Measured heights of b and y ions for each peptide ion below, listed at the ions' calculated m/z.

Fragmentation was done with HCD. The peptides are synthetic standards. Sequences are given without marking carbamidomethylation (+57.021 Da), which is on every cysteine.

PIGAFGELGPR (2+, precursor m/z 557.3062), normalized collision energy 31
175.119 27 y1
211.144 33 b2
268.166 21 b3
272.172 4 y2
329.193 7 y3
339.203 13 b4
442.277 9 y4
486.271 6 b5
508.780 4 y10²⁺
543.293 3 b6
628.341 20 y6
775.410 27 y7
842.441 6 b9
846.447 8 y8
903.468 100 y9
1016.552 20 y10

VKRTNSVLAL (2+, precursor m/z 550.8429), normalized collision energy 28
132.102 22 y1
203.139 49 y2
316.223 11 y3
343.701 3 b6²⁺
384.272 2 b3
393.235 44 b7²⁺
449.777 100 b8²⁺
485.296 95 b9²⁺
501.309 2 y9²⁺
599.362 3 b5
686.394 7 b6
785.463 69 b7
873.515 5 y8
898.547 81 b8
969.584 24 b9

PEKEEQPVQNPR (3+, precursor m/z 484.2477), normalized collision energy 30
175.119 2 y1
227.103 8 b2
257.640 1 y4²⁺
272.172 12 y2
307.145 1 b5²⁺
355.198 5 b3
355.701 37 y6²⁺
371.174 10 b6²⁺
386.215 16 y3
419.701 21 b7²⁺
469.235 8 b8²⁺
484.240 20 b4
484.251 20 y8²⁺
514.273 100 y4
533.264 2 b9²⁺
612.820 5 y10²⁺
613.342 24 y5
677.341 7 y11²⁺
710.394 78 y6
741.341 21 b6
838.453 2 y7
937.463 2 b8
967.496 1 y8
1096.538 1 y9